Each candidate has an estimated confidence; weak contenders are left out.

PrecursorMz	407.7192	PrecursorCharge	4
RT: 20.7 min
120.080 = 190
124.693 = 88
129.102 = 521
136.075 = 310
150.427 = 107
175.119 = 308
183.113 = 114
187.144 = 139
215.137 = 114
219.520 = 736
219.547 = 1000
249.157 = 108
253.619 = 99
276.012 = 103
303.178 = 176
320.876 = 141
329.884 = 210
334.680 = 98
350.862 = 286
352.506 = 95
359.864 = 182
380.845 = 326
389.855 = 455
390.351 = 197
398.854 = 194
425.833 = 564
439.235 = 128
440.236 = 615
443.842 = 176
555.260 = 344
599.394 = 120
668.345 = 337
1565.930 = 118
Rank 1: AQKYLEQVLDHQR
Estimated confidence: 0.90
Mods: none; Elemental formula: C71H114N22O22; Share of listed intensity explained: 27%; Backbone bonds with an ion: 5 of 12; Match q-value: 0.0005; From protein: Large ribosomal subunit protein uL22A (RPL17A, P05740); Stretches of unproven order: A1-V8
Fragment ions: y1 = 175.12, y2 = 303.18, y3 = 440.24, y4 = 555.26, y5 = 668.35, y5^2 = 334.68, y7-18^2 = 439.24, imm. Y = 136.08

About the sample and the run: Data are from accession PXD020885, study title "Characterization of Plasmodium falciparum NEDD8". The analysed material came from Saccharomyces cerevisiae. Conditions of this sample: strain: BY4741; material: anti-HA immunoprecipitate of cell lysate; genotype: wild type; treatment: anti-HA immunoprecipitation; medium: YPD; extract: in-gel tryptic digest. Cleaved with trypsin. Fragment spectra were generated by HCD and measured on Q Exactive HF.